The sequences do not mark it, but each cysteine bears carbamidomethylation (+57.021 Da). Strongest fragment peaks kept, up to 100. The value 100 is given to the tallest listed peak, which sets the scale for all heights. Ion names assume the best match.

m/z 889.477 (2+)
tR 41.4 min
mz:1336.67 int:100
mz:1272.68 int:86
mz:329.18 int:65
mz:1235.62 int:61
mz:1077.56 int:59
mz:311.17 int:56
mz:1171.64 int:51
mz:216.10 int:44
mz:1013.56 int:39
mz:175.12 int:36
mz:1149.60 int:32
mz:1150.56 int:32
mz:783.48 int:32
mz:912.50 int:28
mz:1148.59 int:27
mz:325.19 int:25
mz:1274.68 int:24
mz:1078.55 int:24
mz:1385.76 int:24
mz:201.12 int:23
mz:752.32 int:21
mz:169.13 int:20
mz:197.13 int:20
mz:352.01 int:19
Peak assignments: y1 (175.12), y9 (1077.56), y10 (1148.59), y11 (1235.62), y12 (1336.67), b2 (201.12), b3 (329.18), y9-CH4SO (1013.56), y11-CH4SO (1171.64), y12-CH4SO (1272.68), y13-CH4SO (1385.76), b3-H2O (311.17), int(SQ) (216.10), y10 iso1 (1149.60)
What it could be:
* LSQITSATEAVEM[Oxidation]ILR - 90%
Mods: oxidation on M13; Chemical formula: C75H132N20O27S; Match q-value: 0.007; Precursor neutral mass: 1776.939 Da; Stretches of unproven order: L1-S2, T8-L15

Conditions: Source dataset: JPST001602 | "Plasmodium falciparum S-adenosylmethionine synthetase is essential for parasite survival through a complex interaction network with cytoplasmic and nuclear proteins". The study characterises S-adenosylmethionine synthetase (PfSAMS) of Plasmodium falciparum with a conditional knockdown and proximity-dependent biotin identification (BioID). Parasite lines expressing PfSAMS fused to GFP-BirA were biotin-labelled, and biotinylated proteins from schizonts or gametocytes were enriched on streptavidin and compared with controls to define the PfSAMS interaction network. Experimental condition: organism: Plasmodium falciparum; strain: NF54; extract: streptavidin pull-down of biotinylated proteins; method: nanoLC-MS/MS Orbitrap Exploris 480 DDA positive mode. Digestion enzyme: trypsin. Precursor fragmentation: HCD.